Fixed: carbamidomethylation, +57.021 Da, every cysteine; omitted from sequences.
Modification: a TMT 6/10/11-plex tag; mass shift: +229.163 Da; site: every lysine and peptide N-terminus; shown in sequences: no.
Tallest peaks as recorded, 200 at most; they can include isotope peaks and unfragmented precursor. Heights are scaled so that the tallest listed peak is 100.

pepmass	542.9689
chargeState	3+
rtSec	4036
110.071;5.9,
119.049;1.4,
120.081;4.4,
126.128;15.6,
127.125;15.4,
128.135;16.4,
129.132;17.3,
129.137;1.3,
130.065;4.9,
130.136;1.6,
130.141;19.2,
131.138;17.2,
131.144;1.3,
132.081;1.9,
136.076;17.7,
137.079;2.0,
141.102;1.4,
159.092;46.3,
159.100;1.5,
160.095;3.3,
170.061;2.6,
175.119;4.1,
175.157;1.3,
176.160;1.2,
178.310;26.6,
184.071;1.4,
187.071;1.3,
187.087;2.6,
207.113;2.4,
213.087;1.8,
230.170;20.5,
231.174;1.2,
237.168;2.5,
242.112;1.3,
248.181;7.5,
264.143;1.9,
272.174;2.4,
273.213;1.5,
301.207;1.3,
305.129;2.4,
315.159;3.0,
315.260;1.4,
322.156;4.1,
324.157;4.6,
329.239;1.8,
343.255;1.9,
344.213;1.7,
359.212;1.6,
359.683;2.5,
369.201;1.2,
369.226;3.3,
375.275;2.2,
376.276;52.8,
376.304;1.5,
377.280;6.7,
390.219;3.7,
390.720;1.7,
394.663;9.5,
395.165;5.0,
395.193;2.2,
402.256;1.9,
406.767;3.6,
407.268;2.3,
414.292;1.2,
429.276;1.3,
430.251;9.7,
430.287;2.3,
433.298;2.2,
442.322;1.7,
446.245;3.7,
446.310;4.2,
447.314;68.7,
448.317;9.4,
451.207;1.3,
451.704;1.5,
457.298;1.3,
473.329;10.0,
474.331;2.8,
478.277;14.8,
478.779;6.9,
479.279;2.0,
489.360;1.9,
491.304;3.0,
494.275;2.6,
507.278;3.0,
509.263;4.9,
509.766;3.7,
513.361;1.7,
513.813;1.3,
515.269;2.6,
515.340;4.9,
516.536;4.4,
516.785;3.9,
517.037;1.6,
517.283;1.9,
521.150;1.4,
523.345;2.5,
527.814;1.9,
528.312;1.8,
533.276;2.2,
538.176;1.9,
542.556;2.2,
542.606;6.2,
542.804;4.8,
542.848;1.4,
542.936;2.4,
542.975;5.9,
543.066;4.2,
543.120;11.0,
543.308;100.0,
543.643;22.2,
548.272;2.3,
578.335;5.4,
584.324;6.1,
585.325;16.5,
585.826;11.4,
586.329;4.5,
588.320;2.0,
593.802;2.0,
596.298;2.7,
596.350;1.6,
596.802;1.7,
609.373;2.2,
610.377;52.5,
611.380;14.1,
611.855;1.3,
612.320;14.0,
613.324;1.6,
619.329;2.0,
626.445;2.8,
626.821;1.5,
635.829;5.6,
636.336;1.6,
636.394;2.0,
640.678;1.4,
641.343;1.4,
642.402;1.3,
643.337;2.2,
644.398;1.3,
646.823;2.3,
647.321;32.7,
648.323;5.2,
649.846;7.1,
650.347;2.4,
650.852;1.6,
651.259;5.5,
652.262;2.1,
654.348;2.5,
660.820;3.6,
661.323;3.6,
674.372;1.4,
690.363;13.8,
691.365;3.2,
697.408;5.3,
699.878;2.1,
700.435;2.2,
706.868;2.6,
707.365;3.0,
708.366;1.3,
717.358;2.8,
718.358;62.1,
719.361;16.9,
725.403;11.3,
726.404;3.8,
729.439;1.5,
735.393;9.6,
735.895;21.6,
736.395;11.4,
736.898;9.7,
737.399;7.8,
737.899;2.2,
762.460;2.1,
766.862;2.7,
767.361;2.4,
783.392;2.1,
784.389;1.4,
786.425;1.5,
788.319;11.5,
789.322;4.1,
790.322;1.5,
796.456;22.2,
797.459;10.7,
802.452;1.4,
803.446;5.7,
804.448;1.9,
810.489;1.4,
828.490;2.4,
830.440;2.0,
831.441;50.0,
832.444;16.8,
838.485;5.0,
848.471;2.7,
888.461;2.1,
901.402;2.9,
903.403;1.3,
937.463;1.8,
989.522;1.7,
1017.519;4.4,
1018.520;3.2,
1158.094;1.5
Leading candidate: SESNALWYAK
Chance of being right: 99%
Modified residues: only the fixed ones; Formula: C69[13C]8H117N15[15N]2O21; Error: +1.8 ppm; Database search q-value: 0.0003; Precursor neutral mass: 1625.885 Da
What each peak is: {"376.276": "y(1)", "447.314": "y(2)", "610.377": "y(3)", "796.456": "y(4)", "446.245": "b(2)", "533.276": "b(3)", "647.321": "b(4)", "718.358": "b(5)", "831.441": "b(6)", "1017.519": "b(7)", "430.287": "y(2)-NH3", "390.219": "y(4)-NH3++", "515.269": "b(3)-H2O", "619.329": "a(4)", "690.363": "a(5)", "803.446": "a(6)", "989.522": "a(7)", "136.076": "immonium Y", "159.092": "immonium W", "230.170": "cleaved tag", "126.128": "reporter ion", "127.125": "reporter ion", "128.135": "reporter ion", "129.132": "reporter ion", "129.137": "reporter ion", "130.136": "reporter ion", "130.141": "reporter ion", "131.138": "reporter ion", "131.144": "reporter ion", "137.079": "immonium Y M+1", "160.095": "immonium W M+1", "231.174": "cleaved tag M+1", "377.280": "y(1) M+1", "390.720": "y(4)-NH3++ M+1", "448.317": "y(2) M+1", "611.380": "y(3) M+1", "648.323": "b(4) M+1", "691.365": "a(5) M+1", "719.361": "b(5) M+1", "797.459": "y(4) M+1", "804.448": "a(6) M+1", "832.444": "b(6) M+1", "1018.520": "b(7) M+1"}

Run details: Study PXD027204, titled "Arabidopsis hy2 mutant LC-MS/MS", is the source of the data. The sample was taken from Arabidopsis thaliana. Experimental condition: strain: Col-4; material: seedlings; genotype: wild type; medium: half-strength Murashige and Skoog, 1% sucrose, agar; fraction: 5. Protein cleavage by trypsin. Precursors were fragmented using HCD; instrument: Orbitrap Fusion Lumos.